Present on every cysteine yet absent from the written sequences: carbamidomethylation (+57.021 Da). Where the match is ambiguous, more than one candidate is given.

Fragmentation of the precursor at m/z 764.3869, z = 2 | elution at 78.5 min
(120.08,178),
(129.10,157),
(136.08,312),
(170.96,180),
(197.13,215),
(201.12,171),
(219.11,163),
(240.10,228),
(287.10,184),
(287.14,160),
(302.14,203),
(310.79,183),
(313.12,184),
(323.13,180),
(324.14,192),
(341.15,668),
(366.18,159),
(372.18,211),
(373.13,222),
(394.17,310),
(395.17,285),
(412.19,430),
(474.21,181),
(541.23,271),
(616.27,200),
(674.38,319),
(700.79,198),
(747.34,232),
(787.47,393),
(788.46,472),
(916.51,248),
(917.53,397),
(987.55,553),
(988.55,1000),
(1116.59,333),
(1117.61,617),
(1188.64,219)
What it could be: {"(pyro)-QQTAEAELEELRK": "firm"}
Elemental formula: C64H106N18O25
Backbone bonds with an ion: 7 of 12
Taxon: Danio rerio
Observed mass: 1526.759 Da
Residues whose order the peaks leave open: Q1-Q2, E9-K13
Annotated peaks:
mz,ion
129.10,y1-H2O
240.10,b2
302.14,internal TAE
323.13,b3-H2O
341.15,b3
394.17,b4-H2O
412.19,b4
541.23,b5
674.38,y5
787.47,y6
916.51,y7
987.55,y8
1116.59,y9

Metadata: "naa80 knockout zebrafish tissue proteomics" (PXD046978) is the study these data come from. Source species: Danio rerio. Experimental condition: material: gut; genotype: wild type. Digestion was done with trypsin. MS2 spectra: HCD, acquired on Orbitrap Exploris 480.